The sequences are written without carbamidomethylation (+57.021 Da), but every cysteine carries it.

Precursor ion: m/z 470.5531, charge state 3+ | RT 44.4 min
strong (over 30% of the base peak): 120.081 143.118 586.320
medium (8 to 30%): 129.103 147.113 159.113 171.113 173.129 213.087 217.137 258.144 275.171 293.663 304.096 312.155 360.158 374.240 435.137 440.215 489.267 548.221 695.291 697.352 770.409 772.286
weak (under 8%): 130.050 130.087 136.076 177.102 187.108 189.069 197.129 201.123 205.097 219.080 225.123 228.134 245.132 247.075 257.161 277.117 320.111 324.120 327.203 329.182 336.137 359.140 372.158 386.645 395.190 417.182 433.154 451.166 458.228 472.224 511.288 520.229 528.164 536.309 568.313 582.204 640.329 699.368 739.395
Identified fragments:
147.11 → y1
275.17 → y2
374.24 → y3
489.27 → y4
586.32 → y5
293.66 → y5 2+
245.13 → b2
360.16 → b3
548.22 → b5
695.29 → b6
129.10 → y1-H2O
130.09 → y1-NH3
257.16 → y2-H2O
258.14 → y2-NH3
568.31 → y5-H2O
697.35 → y6-H2O
217.14 → a2
520.23 → a5
177.10 → GF-CO internal
189.07 → MG internal
205.10 → GF internal
213.09 → PD internal
219.08 → DM-CO internal
228.13 → VQ internal
247.08 → DM internal
277.12 → FE internal
304.10 → DMG internal
312.16 → PDV internal
336.14 → MGF internal
417.18 → IDMG internal
440.22 → PDVQ internal
451.17 → DMGF internal
120.08 → Imm-F
Suggested sequence: MIDMGFEPDVQK 0.99
Modifications: none; Precursor error: +0.6 ppm; Share of listed intensity explained: 67%; Cleavages seen: 9 of 11; Protein match: Probable ATP-dependent RNA helicase DDX23 (DDX23, Q9BUQ8); Taxon: Homo sapiens; Residues the ladder does not order: M1-I2, M4-G5

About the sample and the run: Source species: Homo sapiens. Protease: trypsin. Fragmentation method: HCD.